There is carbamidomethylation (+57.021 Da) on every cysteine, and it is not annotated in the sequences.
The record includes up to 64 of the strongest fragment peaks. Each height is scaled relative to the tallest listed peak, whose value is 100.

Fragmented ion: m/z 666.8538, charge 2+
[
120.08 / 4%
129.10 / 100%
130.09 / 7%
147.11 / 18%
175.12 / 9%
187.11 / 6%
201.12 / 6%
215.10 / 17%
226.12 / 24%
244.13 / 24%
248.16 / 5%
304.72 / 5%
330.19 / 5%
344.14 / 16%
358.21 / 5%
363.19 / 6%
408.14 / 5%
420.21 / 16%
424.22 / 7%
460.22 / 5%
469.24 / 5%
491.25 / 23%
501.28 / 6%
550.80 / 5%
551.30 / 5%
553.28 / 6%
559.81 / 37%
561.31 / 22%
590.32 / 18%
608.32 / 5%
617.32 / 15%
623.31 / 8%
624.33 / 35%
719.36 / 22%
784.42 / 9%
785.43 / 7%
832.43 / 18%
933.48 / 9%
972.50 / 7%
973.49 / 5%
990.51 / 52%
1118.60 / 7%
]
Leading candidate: VDKGTIEVAGTDK
Conf.: 99%
Modified residues: none
Chemical formula: C56H97N15O22
Mass error: -0.2 ppm
Intensity explained: 69%
Cleavages seen: 11 of 12
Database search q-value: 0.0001
Measured neutral mass: 1331.693 Da
Order not fixed by the main ion series: T11-D12
Matched peaks:
129.10 → y1-H2O
130.09 → y1-NH3
147.11 → y1
187.11 → a2
215.10 → b2
244.13 → y2-H2O
363.19 → y3
420.21 → y4
491.25 → y5
550.80 → y11-H2O(2+)
551.30 → y11-NH3(2+)
559.81 → y11(2+)
590.32 → y6
608.32 → y12-H2O(2+)
617.32 → y12(2+)
719.36 → y7
832.43 → y8
933.48 → y9
972.50 → y10-H2O
973.49 → y10-NH3
990.51 → y10
1118.60 → y11

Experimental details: Proteolysis was carried out with trypsin. Instrument of acquisition: Q Exactive.